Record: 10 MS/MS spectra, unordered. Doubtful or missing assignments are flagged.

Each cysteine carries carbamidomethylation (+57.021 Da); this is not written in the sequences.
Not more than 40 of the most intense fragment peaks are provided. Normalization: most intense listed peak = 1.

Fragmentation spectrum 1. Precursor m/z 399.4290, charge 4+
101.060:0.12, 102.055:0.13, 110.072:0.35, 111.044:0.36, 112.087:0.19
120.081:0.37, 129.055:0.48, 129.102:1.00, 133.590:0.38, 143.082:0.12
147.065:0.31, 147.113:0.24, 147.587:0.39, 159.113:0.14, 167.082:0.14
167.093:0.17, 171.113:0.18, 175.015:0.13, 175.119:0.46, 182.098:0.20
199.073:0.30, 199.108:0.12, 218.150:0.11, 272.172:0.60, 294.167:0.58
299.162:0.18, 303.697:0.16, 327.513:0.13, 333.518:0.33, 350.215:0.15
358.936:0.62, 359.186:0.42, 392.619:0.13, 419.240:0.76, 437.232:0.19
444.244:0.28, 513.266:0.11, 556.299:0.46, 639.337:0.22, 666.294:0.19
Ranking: {"RHS[Phospho]TSDKM[Oxidation]HFPR": "tentative", "RHSTS[Phospho]DKM[Oxidation]HFPR": "doubtful", "RHST[Phospho]SDKM[Oxidation]HFPR": "doubtful"}
Same sequence; the site is what is uncertain.
Ion assignments, assuming the first: 110.07 is H immonium | 112.09 is R-NH3 immonium | 120.08 is F immonium | 147.59 is b2^2+ | 175.12 is y1 | 182.10 is b3-H3PO4^2+ | 272.17 is y2 | 294.17 is b2 | 419.24 is y3 | 556.30 is y4 | 639.34 is y5-CH4SO | 666.29 is b6-H3PO4

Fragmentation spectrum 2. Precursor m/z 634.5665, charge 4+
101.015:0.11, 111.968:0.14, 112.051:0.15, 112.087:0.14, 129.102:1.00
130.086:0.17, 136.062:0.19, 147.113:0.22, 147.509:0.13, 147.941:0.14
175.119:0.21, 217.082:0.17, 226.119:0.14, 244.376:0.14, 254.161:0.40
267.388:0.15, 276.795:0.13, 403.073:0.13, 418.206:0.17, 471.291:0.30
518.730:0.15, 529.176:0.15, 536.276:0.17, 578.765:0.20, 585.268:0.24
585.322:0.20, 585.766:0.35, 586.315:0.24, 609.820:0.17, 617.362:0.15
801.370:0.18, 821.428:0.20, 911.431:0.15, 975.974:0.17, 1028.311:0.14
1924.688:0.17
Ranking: none found

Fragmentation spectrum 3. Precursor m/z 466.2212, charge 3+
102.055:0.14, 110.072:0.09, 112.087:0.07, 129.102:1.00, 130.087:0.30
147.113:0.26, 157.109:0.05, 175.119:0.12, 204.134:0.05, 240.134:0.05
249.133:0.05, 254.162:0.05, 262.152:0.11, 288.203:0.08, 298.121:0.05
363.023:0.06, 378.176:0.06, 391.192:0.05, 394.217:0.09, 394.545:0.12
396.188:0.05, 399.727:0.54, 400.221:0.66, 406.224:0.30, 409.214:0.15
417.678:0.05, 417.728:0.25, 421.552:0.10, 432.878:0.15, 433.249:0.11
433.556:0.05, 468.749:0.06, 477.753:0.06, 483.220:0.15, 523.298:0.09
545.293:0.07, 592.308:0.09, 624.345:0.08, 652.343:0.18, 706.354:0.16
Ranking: no reliable match

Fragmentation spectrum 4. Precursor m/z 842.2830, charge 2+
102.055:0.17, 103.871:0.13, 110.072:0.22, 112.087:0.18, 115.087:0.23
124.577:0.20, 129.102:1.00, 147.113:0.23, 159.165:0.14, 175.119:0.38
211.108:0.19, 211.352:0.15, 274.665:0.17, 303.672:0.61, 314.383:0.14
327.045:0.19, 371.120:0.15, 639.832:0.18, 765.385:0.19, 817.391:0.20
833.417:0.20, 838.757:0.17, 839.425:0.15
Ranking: unknown

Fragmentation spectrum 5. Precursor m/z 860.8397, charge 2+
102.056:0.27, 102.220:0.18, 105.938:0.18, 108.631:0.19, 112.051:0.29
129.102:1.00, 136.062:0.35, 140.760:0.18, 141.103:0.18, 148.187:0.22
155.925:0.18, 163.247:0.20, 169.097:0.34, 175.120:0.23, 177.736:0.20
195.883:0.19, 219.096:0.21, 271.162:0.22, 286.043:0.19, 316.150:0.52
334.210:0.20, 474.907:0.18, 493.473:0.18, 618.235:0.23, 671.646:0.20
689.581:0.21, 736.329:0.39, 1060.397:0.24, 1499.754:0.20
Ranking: unassigned

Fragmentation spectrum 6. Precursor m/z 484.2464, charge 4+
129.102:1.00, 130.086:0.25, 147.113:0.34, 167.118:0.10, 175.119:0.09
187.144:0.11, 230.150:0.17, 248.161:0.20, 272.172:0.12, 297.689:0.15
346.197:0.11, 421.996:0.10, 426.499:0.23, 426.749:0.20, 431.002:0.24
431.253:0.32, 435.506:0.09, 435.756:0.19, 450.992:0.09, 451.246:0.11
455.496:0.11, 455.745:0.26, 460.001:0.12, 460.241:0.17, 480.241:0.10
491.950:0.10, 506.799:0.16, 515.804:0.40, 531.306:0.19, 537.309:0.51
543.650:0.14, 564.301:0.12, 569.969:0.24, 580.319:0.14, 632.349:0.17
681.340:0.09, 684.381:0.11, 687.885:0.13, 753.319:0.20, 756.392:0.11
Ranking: no reliable match

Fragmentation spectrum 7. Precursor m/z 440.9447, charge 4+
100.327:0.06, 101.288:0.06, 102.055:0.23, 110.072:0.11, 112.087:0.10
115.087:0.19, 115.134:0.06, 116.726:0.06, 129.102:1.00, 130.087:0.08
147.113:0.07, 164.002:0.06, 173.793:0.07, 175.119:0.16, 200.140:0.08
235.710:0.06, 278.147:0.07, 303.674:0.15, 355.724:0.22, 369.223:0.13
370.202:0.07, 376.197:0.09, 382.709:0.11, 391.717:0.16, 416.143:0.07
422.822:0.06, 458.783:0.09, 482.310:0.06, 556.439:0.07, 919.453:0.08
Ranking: unidentified

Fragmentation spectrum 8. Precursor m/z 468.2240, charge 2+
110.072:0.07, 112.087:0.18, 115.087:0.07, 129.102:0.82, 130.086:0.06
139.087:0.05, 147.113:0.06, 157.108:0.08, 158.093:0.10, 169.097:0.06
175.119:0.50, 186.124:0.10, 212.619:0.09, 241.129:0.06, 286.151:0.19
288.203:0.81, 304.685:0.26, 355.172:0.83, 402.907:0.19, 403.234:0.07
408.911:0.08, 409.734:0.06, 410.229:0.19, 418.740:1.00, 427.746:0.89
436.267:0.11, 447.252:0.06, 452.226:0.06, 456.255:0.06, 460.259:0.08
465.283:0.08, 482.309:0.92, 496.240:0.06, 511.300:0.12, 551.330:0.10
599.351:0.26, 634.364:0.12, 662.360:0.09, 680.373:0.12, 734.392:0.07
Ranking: {"[Acetyl]-MS[Phospho]LPPIR": "fairly confident", "VS[Phospho]EGPPLR with an M+1 precursor": "doubtful"}
More than one peptide fits the precursor and some of the fragments.
Ion assignments, assuming the first: 112.09 is R-NH3 immonium | 157.11 is y1-H2O | 158.09 is y1-NH3 | 175.12 is y1 | 288.20 is y2 | 465.28 is y4-NH3 | 482.31 is y4

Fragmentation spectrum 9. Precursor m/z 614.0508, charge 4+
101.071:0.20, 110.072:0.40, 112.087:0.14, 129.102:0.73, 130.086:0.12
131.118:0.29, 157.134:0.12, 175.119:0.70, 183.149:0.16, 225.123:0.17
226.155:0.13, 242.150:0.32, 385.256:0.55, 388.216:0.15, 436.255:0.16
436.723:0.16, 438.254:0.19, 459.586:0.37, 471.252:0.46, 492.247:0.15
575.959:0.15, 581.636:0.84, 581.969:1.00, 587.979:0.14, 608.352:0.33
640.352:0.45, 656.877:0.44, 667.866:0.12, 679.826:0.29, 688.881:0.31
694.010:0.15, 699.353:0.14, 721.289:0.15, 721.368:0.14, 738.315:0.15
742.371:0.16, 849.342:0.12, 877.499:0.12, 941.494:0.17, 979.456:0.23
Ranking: unidentified

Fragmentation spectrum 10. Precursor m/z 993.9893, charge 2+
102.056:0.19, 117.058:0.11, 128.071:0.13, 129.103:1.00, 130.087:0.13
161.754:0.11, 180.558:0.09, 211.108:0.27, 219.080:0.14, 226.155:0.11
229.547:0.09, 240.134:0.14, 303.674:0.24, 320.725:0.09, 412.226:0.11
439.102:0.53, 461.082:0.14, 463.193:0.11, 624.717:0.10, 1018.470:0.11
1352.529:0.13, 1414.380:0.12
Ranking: no confident match

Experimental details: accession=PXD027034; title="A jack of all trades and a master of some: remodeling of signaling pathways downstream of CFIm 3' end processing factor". Sample source (organism): Homo sapiens. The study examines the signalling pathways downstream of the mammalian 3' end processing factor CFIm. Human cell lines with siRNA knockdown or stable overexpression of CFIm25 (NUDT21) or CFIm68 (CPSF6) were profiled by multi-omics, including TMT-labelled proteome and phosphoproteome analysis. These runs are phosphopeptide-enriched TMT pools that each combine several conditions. Mass spectrometer used: Q Exactive HF.